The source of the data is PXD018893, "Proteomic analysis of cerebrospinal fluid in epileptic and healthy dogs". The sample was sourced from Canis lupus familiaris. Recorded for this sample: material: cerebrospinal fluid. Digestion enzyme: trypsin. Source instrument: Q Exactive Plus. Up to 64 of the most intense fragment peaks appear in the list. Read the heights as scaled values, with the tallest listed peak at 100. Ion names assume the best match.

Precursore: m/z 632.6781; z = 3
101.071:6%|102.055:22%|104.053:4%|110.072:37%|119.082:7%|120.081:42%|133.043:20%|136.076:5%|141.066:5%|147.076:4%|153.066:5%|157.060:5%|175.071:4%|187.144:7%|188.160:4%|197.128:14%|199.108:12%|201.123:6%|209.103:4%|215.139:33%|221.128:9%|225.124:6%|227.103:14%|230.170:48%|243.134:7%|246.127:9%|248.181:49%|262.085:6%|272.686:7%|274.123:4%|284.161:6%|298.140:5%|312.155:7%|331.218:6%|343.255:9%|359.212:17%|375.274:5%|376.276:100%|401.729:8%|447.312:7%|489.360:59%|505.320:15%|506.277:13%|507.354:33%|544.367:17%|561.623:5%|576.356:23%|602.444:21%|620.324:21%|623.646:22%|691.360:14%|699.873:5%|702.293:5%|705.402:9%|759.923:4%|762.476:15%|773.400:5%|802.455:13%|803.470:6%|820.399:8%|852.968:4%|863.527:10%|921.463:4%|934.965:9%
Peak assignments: y1 +K(tmt) at 376.276, y2 +I at 489.360, y3 +L at 602.444, y4 +C(cam) at 762.476, y5 +T at 863.527, b2 +EL at 243.134, b2-H2O at 225.124, b3-H2O at 312.155, b7-H2O at 702.293, a1 at 102.055, a2 at 215.139, C(cam) immonium at 133.043, cleaved tag at 230.170
Match: ELSSSDTVTLTC(cam)LIK(tmt) (0.90)
Modifications: carbamidomethylation on C12 and a TMT 6/10/11-plex tag on K15; Precursor error: +0.0 ppm; Cleavages seen: 6 of 14; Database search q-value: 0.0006